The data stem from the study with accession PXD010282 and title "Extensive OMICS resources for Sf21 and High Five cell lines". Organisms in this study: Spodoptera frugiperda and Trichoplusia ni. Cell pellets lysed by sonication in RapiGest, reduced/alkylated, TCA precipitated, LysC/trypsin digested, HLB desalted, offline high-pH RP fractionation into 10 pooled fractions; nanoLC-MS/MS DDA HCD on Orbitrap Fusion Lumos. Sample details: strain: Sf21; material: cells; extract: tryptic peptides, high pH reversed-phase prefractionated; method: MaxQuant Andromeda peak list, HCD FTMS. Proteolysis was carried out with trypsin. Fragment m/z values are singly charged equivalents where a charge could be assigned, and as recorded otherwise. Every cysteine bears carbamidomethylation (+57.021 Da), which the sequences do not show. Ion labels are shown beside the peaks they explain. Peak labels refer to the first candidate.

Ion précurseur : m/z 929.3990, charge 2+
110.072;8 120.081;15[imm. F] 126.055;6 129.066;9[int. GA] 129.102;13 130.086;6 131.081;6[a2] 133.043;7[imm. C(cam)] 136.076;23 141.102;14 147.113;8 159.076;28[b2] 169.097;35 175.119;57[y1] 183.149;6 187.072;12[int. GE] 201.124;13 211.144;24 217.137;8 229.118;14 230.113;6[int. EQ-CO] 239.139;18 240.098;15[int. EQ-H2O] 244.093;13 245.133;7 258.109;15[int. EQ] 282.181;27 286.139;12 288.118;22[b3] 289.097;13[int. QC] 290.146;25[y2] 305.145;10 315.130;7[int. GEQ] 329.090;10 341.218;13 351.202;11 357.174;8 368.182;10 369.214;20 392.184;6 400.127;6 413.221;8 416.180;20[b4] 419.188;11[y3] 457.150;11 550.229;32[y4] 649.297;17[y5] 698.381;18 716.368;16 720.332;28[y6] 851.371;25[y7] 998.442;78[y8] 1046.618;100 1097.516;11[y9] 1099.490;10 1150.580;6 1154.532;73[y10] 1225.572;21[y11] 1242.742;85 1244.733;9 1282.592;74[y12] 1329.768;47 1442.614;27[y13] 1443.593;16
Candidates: {"TGEQCGAGVFMAVMEDR": "99%"}
Modified residues: only the fixed ones | Elemental formula: C75H120N22O27S3 | Precursor error: -1.1 ppm | Intensity explained: 49% | Backbone bonds with an ion: 15 of 16 | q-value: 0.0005 | Observed mass: 1856.783 Da | Cleavage: one end was not made by the enzyme